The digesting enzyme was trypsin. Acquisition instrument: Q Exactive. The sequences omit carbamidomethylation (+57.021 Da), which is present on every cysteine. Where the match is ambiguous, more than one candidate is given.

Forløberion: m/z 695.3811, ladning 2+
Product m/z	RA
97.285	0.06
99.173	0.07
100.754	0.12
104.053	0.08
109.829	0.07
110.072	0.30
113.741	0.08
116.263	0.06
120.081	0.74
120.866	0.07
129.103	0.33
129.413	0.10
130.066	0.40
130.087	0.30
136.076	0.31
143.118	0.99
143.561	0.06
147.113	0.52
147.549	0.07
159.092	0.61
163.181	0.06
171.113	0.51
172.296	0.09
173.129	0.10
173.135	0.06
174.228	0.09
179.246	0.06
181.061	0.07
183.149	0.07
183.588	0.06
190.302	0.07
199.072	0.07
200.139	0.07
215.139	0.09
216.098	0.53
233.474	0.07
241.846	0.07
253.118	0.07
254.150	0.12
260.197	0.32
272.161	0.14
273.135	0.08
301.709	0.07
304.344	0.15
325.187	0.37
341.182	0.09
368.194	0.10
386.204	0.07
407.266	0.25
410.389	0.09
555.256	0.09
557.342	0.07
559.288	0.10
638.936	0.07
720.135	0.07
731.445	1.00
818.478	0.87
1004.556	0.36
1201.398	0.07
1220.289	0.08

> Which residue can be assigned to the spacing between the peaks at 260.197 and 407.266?
The step is 147.069; phenylalanine (F) has residue mass 147.068 and matches it.

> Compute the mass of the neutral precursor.
Neutral mass: 1388.748 Da; formula: (m/z − 1.00728) × 2.

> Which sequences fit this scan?
1. GLTNWSPNLFLK: 99%

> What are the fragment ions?
120.081 = F immonium | 129.103 = y1-H2O | 130.087 = y1-NH3 | 143.118 = a2 | 147.113 = y1 | 159.092 = W immonium | 171.113 = b2 | 215.139 = internal-LT | 216.098 = internal-TN | 254.150 = b3-H2O | 260.197 = y2 | 272.161 = b3 | 325.187 = internal-PNL | 368.194 = b4-H2O | 386.204 = b4 | 407.266 = y3 | 555.256 = b5-NH3 | 731.445 = y6 | 818.478 = y7 | 1004.556 = y8

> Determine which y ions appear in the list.
y1, y2, y3, y6, y7 and y8.

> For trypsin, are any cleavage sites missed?
The peptide contains none.

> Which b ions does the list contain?
b2, b3 and b4.